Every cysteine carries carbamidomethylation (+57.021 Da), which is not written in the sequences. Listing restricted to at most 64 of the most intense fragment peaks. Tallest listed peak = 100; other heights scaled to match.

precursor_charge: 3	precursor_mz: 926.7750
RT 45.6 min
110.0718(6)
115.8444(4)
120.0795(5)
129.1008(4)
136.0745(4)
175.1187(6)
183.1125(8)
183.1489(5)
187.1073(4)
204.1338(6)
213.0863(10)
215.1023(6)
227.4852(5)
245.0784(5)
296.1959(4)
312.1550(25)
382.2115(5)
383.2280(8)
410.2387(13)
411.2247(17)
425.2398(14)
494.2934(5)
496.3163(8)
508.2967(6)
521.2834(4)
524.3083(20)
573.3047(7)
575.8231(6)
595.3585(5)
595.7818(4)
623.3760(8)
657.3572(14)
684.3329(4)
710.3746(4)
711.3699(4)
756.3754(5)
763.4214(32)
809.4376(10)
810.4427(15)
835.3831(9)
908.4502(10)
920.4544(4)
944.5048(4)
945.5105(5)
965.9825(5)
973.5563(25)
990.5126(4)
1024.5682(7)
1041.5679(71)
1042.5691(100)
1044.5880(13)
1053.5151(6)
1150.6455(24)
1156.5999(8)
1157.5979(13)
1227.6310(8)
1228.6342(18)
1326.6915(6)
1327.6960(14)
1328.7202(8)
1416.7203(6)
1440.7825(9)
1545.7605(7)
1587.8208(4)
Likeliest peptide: VDFDEELSGAAVEGGEEAPIPSAPVHR
Est. probability: 90%
Modifications: none
Calculated monoisotopic mass: 2777.3144 Da
Precursor error: -4.0 ppm
Cleavages seen: 9 of 26
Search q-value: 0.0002
Taxon: Bos taurus
Observed mass: 2777.303 Da
Identified fragments: 110.0718: H immonium | 120.0795: F immonium | 175.1187: y1 | 187.1073: a2 | 215.1023: b2 | 382.2115: y7^2 | 508.2967: y4 | 763.4214: y7 | 965.9825: y20^2 | 973.5563: y9 | 1044.5880: y10 | 1156.5999: y11-NH3 | 1416.7203: y14 | 1545.7605: y15

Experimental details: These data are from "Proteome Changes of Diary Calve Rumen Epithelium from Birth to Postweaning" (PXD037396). Sample origin: Bos taurus. The protease here was trypsin. These are HCD spectra acquired on Q Exactive HF.